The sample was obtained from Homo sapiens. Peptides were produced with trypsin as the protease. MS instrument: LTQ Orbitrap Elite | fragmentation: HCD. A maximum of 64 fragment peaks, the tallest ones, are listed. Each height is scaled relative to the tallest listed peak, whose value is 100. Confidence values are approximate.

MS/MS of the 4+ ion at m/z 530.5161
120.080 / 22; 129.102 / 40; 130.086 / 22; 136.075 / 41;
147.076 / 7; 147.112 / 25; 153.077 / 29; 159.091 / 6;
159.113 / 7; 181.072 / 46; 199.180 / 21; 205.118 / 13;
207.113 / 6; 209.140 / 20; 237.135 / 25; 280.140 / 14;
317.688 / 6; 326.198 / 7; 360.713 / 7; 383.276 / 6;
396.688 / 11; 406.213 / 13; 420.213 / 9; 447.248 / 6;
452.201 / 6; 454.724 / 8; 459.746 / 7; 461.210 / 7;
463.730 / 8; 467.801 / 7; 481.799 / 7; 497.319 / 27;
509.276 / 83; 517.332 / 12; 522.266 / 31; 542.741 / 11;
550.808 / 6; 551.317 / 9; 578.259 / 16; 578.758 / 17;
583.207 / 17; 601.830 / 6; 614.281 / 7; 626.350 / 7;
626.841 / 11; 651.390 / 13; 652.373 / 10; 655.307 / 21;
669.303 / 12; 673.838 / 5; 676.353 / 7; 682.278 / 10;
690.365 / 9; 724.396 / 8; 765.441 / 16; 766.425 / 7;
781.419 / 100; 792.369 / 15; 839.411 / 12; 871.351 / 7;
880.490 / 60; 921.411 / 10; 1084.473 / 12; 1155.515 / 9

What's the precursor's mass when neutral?
Subtract 1.00728 from the m/z and multiply the result by 4: 2118.035 Da.

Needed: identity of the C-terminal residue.
K, lysine.

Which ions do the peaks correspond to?
147.11 = y1 +K, 655.31 = y5, 792.37 = y6 +H, 396.69 = y6(2+), 921.41 = y7 +E, 461.21 = y7(2+), 1084.47 = y8 +Y, 542.74 = y8(2+), 1155.52 = y9 +A, 578.26 = y9(2+), 452.20 = y11(3+) +QA, 383.28 = b3 +LLR, 497.32 = b4 +N, 651.39 = b6 +PG, 326.20 = b6(2+), 765.44 = b7 +N, 447.25 = b8(2+) +Q, 129.10 = y1-18, 130.09 = y1-17, 317.69 = b6-17(2+), 509.28 = b10-18(2+), 199.18 = a2, 120.08 = imm. F, 136.08 = imm. Y, 578.76 = y9(2+) M+1

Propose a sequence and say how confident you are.
LLRNPGNQAAYEHFETMK, secure

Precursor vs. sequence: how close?
theoretical_mz=530.5152; error=+1.7 ppm.

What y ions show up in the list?
y1, y5, y6, y7, y8, y9 and y11.

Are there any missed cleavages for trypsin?
Missed sites: 1, after R3.

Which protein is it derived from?
Vinculin (VCL, P18206), residues 682 to 699.